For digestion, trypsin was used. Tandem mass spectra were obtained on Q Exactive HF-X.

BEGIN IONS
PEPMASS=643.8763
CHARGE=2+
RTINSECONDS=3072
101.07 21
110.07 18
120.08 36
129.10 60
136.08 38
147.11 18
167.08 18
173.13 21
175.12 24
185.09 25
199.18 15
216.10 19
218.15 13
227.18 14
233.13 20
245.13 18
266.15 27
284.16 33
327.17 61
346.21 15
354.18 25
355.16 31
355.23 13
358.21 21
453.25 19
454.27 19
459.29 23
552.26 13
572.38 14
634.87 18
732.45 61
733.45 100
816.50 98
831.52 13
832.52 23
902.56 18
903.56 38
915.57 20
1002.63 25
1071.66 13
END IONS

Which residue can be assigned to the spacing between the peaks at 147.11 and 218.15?
The two peaks differ by 71.04; this matches alanine (A), residue mass 71.04.

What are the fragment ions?
147.11	y(1) +K
218.15	y(2) +A
346.21	y(3) +Q
459.29	y(4) +L
572.38	y(5) +I
816.50	y(7) +PF
915.57	y(8) +V
1071.66	y(10) +GV
216.10	b(2) +QS
129.10	y(1)-H2O
354.18	b(4)-H2O
355.16	b(4)-NH3
453.25	b(5)-H2O
101.07	a(1)
634.87	precursor-H2O 2+
355.23	internal ILQ
358.21	internal PFI
120.08	imm. F

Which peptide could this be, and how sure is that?
QSGVVPFILQAK
Probability: 0.99

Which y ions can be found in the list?
y1, y2, y3, y4, y5, y7, y8 and y10.